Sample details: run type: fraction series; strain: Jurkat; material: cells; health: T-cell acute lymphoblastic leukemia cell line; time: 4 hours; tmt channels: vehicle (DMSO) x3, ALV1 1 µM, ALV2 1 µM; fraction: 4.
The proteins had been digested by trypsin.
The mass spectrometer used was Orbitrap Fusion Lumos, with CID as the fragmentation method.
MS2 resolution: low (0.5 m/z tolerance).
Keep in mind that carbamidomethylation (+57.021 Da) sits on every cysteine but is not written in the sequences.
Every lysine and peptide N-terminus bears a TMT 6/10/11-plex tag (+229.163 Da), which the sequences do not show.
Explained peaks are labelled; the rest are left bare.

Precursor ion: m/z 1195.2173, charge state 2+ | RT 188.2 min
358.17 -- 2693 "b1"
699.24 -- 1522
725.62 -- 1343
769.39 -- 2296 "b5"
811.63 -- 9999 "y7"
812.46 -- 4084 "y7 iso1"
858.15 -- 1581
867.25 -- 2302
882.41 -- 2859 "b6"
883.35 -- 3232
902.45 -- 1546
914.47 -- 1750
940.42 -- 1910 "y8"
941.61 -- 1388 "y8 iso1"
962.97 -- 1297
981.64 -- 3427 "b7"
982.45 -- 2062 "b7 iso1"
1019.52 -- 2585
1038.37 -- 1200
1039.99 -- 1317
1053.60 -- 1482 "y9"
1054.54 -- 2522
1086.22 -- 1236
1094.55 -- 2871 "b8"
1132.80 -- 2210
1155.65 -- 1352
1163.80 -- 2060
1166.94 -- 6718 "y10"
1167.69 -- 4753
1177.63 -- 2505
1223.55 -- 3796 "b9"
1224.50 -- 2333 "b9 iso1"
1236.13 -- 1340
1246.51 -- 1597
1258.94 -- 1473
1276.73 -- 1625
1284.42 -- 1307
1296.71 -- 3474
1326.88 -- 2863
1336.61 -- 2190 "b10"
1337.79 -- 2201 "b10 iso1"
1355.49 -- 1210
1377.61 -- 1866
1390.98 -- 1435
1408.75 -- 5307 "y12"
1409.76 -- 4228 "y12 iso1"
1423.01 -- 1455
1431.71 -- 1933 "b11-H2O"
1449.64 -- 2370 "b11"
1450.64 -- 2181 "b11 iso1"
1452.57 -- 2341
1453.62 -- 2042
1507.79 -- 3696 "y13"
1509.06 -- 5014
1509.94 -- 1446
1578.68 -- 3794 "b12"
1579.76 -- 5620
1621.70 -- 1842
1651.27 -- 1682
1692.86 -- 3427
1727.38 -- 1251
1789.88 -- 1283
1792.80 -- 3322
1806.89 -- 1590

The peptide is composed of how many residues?
19 amino acid residues.

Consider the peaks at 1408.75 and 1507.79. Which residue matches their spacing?
Gap: 99.04 | Match: valine (V) | Residue mass: 99.07

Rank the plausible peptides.
1. QPENALVLELLEPLLSIIR [near certain]

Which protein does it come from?
Myb-binding protein 1A (MYBBP1A, Q9BQG0), residues 839 to 857.

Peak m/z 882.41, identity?
You are looking at b6 at m/z 882.41, which corresponds to the first 6 residues (QPENAL), charge 1+.

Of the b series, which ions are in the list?
b1, b5, b6, b7, b8, b9, b10, b11 and b12.

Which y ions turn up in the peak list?
y7, y8, y9, y10, y12 and y13.